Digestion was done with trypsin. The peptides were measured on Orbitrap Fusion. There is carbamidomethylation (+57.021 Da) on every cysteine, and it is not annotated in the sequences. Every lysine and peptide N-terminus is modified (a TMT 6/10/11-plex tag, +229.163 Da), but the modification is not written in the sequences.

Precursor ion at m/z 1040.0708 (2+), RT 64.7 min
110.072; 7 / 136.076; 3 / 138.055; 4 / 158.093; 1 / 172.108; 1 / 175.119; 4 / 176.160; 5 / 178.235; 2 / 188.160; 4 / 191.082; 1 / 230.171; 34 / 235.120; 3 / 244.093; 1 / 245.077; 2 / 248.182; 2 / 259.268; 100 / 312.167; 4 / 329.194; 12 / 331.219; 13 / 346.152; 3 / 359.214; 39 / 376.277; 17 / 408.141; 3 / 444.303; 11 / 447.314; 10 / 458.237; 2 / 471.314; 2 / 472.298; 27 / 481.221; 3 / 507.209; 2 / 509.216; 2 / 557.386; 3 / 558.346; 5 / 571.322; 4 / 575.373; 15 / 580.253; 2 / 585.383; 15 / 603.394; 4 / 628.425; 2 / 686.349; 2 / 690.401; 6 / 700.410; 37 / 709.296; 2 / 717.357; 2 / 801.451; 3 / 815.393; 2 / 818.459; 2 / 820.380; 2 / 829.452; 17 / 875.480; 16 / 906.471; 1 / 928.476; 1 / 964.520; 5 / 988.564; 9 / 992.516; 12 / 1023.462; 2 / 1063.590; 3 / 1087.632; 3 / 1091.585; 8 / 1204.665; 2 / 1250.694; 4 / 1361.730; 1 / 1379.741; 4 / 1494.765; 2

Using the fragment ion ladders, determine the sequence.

Since the precursor at m/z 1040.0708 has charge 2+, its neutral mass is 2078.127 Da.

The y-ion series, read from the C-terminus, with a start of 19.018 (water plus a proton):
y1 376.277: +357.259 = K(+229.16)
y2 447.314: +71.037 = A
y3 575.373: +128.059 = Q
y4 690.401: +115.028 = D
y5 818.459: +128.058 = Q
y6 875.480: +57.021 = G
y7 988.564: +113.084 = L/I
y8 1087.632: +99.068 = V
y9 1250.694: +163.062 = Y
y10 1379.741: +129.047 = E
y11 1494.765: +115.024 = a gap consistent with D
From the last y ion to the whole peptide (MH+): 584.37 = a gap of unknown composition

Stepping through the b ions from the N-terminus, beginning from a proton (1.007):
b1 359.214: +358.207 = E with the terminal +229.16
b2 472.298: +113.084 = L/I
b3 585.383: +113.085 = L/I
b4 700.410: +115.027 = a gap consistent with D
b5 829.452: +129.042 = E
b6 992.516: +163.064 = Y
b7 1091.585: +99.069 = V
b8 1204.665: +113.080 = L/I

What the steps support is ELL(115.027 Da)EYVLGQDQAK; they leave the rest open. Read L as L or I.

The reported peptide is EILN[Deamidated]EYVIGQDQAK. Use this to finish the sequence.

Gap 115.027 -> N[Deamidated] (115.027)
Its calculated mass is 2078.130 Da, and the precursor gives 2078.127.

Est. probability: 99%
Peaks accounted for: b1 (359.214), b4 (700.410), whole tag (230.171), b2 (472.298), b5 (829.452), y1 (376.277), y6 (875.480), y3 (575.373), b3 (585.383), a1 (331.219), b6 (992.516), a2 (444.303), y2 (447.314), y7 (988.564), b7 (1091.585), y4 (690.401), y3-NH3 (558.346), a6 (964.520), y10 (1379.741), y9 (1250.694), int(N[Deamidated]EY) (408.141), y8 (1087.632), a7 (1063.590), a3 (557.386), imm. Y (136.076), int(N[Deamidated]E) (245.077), y11 (1494.765), int(N[Deamidated]EYV) (507.209), y5 (818.459), b8 (1204.665), y10-H2O (1361.730), int(QD) (244.093)